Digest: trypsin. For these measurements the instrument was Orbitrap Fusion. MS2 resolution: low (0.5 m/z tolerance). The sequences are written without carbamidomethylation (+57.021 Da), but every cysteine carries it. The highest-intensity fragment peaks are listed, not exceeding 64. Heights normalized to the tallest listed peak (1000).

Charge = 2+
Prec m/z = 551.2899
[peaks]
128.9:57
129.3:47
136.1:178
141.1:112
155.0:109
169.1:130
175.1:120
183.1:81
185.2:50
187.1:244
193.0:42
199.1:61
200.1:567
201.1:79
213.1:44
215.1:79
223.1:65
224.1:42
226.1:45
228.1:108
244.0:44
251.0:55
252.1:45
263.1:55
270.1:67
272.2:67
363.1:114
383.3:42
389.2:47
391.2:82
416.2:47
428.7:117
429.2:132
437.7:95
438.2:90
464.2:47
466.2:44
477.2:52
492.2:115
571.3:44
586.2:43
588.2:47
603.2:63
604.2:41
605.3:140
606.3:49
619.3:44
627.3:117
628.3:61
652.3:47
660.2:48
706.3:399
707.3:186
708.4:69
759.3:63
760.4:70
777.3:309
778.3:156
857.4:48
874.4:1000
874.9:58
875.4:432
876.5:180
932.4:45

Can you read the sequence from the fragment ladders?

A precursor at m/z 551.2899 with charge 2+ means a neutral mass of 1100.565 Da.

y series read C-terminus first; origin at water plus a proton (19.018):
y1 175.1: +156.1 = R
y3 363.1: +188.0 = possibly G + M, or S + T (order not shown)
y4 492.2: +129.1 = E
y5 605.3: +113.1 = L/I
y6 706.3: +101.0 = T
y7 777.3: +71.0 = A
y8 874.4: +97.1 = P
The last y ion falls 227.2 short of MH+, which corresponds to possibly A + R, or K/Q + V, or L/I + N (order not shown)

That gives [227.2 Da]PATLE[188.0 Da]R; these steps do not settle the rest. L is written for L/I.

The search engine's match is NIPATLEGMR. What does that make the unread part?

227.2: NI, 227.127 by calculation
188.0: GM, 188.062 by calculation
The peptide's calculated mass is 1100.565 Da.

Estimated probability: 0.99
Labelled peaks: 874.4 -> y8 | 200.1 -> a2 | 706.3 -> y6 | 777.3 -> y7 | 707.3 -> y6 M+1 | 778.3 -> y7 M+1 | 605.3 -> y5 | 175.1 -> y1 | 428.7 -> y8-H2O++ | 492.2 -> y4 | 363.1 -> y3 | 228.1 -> b2 | 437.7 -> y8++ | 760.4 -> y7-NH3 | 759.3 -> y7-H2O | 606.3 -> y5 M+1 | 857.4 -> y8-NH3 | 588.2 -> y5-NH3 | 389.2 -> y7++